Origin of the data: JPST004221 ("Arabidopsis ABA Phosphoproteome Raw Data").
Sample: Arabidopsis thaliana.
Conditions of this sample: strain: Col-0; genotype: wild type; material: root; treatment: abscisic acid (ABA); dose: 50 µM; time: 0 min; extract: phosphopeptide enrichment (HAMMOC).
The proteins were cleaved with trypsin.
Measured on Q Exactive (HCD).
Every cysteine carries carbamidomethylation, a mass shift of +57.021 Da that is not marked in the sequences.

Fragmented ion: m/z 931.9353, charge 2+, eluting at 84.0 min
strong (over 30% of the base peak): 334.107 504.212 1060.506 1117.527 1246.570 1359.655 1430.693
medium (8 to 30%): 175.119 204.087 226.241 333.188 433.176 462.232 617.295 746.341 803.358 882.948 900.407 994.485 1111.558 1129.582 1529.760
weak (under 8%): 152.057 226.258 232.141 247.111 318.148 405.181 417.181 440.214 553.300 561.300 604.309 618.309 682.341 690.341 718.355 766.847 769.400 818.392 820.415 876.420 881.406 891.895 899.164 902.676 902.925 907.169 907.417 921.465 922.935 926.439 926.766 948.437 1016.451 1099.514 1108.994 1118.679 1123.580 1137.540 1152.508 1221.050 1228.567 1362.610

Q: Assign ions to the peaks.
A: 175.119 [y1], 232.141 [y2], 333.188 [y3], 462.232 [y4], 561.300 [y5], 690.341 [y6], 876.420 [y7], 1060.506 [y9], 1117.527 [y10], 1246.570 [y11], 1359.655 [y12], 1430.693 [y13], 1529.760 [y14], 334.107 [b3], 433.176 [b4], 504.212 [b5], 617.295 [b6], 746.341 [b7], 803.358 [b8], 900.407 [b9], 1099.514 [y10-H2O], 1228.567 [y11-H2O], 440.214 [b5-CH4SO], 553.300 [b6-CH4SO], 682.341 [b7-CH4SO], 405.181 [a4], 922.935 [precursor-H2O^2+], 247.111 [internal M[Oxidation]V], 318.148 [internal AM[Oxidation]V]

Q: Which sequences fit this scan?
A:
1) DAM[Oxidation]VALEGPSWEVETGR, probability 99%

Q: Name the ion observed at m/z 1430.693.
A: The peak at m/z 1430.693 is assigned to y13, which represents the last 13 residues (ALEGPSWEVETGR), charge 1+.

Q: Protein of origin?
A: Peroxidase 27 (PER27, Q43735), residues 129 to 145; number of other genes with the same peptide: 1.

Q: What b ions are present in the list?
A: b3, b4, b5, b6, b7, b8 and b9.